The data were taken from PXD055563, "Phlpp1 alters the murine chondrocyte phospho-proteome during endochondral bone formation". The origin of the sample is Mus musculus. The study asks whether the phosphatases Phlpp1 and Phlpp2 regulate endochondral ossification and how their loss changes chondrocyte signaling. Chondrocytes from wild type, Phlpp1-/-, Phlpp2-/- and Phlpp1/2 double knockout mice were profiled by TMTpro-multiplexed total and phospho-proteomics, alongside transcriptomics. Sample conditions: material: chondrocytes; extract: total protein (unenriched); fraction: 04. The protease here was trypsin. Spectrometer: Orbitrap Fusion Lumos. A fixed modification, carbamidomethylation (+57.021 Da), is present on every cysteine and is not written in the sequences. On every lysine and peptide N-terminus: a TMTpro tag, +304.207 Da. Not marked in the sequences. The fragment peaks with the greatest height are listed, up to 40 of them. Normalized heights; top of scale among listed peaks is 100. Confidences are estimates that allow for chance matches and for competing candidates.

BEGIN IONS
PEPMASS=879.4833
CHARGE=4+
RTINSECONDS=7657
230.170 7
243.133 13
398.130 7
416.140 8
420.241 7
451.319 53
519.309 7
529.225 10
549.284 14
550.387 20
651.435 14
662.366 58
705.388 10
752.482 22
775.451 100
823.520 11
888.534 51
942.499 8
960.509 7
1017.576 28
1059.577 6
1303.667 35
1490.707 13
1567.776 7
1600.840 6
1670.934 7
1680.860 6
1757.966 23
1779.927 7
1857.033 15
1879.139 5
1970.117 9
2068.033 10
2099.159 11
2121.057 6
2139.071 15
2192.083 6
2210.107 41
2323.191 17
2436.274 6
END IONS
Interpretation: DELILEGNDIELVSNSAALIQQATTVK with a sodium ion in place of a proton (+21.982 Da) (unlocalised) - 90%
Labelled peaks:
451.319,y1
550.387,y2
651.435,y3
752.482,y4
823.520,y5
2099.159,y17
420.241,b1
549.284,b2
662.366,b3
775.451,b4
888.534,b5
1017.576,b6
1303.667,b9
1567.776,b11
1680.860,b12
1779.927,b13
2068.033,b16
2139.071,b17
2210.107,b18
2323.191,b19
2436.274,b20
2121.057,b17-H2O
2192.083,b18-H2O
1757.966,precursor++
243.133,internal-EL
416.140,internal-EGND